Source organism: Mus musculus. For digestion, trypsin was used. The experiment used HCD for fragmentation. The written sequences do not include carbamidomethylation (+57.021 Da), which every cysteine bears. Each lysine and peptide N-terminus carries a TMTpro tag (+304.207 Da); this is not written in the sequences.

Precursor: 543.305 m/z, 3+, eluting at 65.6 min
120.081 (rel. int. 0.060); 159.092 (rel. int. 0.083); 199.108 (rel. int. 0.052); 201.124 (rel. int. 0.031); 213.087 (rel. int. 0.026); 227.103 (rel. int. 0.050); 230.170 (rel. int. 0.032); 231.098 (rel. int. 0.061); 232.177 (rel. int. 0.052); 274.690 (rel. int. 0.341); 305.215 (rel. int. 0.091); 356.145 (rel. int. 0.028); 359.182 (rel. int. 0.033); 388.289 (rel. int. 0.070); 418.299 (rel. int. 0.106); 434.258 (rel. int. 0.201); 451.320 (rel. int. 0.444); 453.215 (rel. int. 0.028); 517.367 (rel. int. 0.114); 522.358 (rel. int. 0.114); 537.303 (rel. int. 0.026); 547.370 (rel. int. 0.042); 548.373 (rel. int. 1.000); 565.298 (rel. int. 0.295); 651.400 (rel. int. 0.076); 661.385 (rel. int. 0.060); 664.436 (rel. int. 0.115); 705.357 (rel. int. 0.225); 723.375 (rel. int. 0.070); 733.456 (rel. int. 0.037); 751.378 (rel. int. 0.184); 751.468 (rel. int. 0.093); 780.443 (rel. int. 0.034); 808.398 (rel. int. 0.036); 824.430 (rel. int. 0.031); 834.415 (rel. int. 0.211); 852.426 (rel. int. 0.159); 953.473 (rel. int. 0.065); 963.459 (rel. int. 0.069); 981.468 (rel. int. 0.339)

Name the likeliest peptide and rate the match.
EMWTEVPK
Posterior probability: 99%

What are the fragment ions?
451.32 -> y1 +K, 548.37 -> y2 +P, 274.69 -> y2(2+), 434.26 -> b1 +E, 565.30 -> b2 +M, 751.38 -> b3 +W, 852.43 -> b4 +T, 981.47 -> b5 +E, 834.42 -> b4-H2O, 963.46 -> b5-H2O, 824.43 -> a4, 953.47 -> a5, 537.30 -> precursor-H2O(3+), 213.09 -> internal TE-H2O, 231.10 -> internal TE, 159.09 -> imm W, 305.22 -> whole tag
Likely also present: IVFSPEEAK/3 at m/z 543.32, with 517.37 -> b2, 522.36 -> y2, 651.40 -> y3, 664.44 -> b3, 751.47 -> b4, 780.44 -> y4